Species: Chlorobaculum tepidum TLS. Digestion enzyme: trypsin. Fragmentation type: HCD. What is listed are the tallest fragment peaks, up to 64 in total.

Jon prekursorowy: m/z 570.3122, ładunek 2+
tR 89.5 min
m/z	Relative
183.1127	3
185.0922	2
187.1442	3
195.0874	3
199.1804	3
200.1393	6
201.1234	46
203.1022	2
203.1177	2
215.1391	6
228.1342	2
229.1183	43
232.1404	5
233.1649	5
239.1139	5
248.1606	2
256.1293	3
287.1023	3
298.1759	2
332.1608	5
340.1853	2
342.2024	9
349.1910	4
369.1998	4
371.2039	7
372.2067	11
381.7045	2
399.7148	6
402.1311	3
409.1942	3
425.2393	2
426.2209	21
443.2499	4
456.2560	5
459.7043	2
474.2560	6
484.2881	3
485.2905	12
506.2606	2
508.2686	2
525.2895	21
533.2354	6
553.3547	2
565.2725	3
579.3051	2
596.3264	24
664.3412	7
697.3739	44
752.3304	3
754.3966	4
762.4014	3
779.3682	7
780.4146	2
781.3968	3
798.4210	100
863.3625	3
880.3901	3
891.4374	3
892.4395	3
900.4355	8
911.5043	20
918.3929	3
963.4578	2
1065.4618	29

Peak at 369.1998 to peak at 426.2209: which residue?
The step is 57.0211; glycine (G) has residue mass 57.0215 and matches it.

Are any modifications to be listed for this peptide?
Modifications to report: none.

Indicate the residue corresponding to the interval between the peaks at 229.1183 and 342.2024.
The gap comes to 113.0841. The residue that fits is leucine or isoleucine (L/I), residue mass 113.0841.

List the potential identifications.
DLITTAVGHGR - firm, 99%

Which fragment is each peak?
185.09 int. TT-H2O
187.14 int. IT-CO
195.09 int. GH
201.12 a(2)+
203.10 int. TT
215.14 int. IT
228.13 int. AVG
229.12 b(2)+
232.14 y(2)+
340.19 y(7)-H2O++
342.20 b(3)+
349.19 y(7)++
369.20 y(3)+
399.71 y(8)++
409.19 y(4)-NH3+
425.24 b(4)-H2O+
426.22 y(4)+
443.25 b(4)+
456.26 y(9)++
474.26 b(10)-H2O++
525.29 y(5)+
579.31 y(6)-NH3+
596.33 y(6)+
697.37 y(7)+
780.41 y(8)-H2O+
781.40 y(8)-NH3+
798.42 y(8)+
911.50 y(9)+

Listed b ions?
b2, b3 and b4.